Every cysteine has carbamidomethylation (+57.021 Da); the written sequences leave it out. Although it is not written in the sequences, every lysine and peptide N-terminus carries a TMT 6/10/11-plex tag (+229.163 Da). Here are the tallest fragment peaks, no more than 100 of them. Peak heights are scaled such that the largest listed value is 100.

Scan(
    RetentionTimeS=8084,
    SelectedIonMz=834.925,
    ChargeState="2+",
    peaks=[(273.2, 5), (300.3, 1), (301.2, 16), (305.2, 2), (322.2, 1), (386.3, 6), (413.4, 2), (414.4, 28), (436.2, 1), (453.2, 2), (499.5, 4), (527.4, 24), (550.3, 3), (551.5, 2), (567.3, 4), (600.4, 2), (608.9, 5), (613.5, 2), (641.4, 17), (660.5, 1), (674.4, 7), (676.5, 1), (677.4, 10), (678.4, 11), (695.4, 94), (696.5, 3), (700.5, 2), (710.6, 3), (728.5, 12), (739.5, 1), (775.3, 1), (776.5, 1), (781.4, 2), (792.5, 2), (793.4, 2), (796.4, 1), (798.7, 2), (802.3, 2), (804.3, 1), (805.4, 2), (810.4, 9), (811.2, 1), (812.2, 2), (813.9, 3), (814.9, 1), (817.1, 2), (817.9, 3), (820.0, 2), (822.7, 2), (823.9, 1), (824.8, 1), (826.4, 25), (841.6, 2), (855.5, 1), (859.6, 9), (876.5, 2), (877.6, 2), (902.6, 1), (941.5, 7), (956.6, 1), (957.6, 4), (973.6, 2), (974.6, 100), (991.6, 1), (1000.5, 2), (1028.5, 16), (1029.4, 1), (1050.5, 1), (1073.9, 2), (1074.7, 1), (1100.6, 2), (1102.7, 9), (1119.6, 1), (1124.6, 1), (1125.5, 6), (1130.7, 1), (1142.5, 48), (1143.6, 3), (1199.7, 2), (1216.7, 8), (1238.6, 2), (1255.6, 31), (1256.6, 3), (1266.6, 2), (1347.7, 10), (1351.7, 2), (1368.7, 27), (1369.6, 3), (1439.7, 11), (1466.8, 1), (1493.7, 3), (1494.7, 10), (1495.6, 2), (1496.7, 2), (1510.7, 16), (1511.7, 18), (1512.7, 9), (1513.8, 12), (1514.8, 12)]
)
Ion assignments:
* 974.6 = b7
* 695.4 = y5
* 1142.5 = y9
* 1255.6 = y10
* 414.4 = b2
* 1368.7 = y11
* 527.4 = b3
* 641.4 = b4
* 1028.5 = y8
* 301.2 = b1
* 728.5 = b5
* 678.4 = y5-17
* 1494.7 = b11
* 1347.7 = b10
* 677.4 = y5-18
* 1102.7 = b8
* 810.4 = y6
* 859.6 = b6
* 1216.7 = b9
* 941.5 = y7
* 386.3 = a2
* 1125.5 = y9-17
* 273.2 = a1
* 957.6 = b7-17
* 499.5 = a3
* 567.3 = y4
* 1143.6 = y9 13C
* 710.6 = b5-18
* 550.3 = y4-17
* 696.5 = y5 13C
* 1256.6 = y10 13C
* 1369.6 = y11 13C
* 841.6 = b6-18
* 305.2 = y2-17
* 613.5 = a4
* 1495.6 = b11 13C
* 1029.4 = y8 13C
* 811.2 = y6 13C
Hits:
1. ALINSMDQNMFR 99%
Modified residues: only the fixed ones
Chemical formula: C68[13C]4H118N19[15N]O21S2
Matched intensity: 74%
Cleavages seen: 11 of 11
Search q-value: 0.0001
Source protein: Protein kinase C theta type (PRKCQ, Q04759)
Stretches of unproven order: none

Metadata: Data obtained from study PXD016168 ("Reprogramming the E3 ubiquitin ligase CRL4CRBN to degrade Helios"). Organism of origin: Homo sapiens. Proteolytic enzyme: trypsin. The fragmentation method was CID, and the measurements were made on Orbitrap Fusion Lumos. Fragment m/z values are accurate only to about 0.5.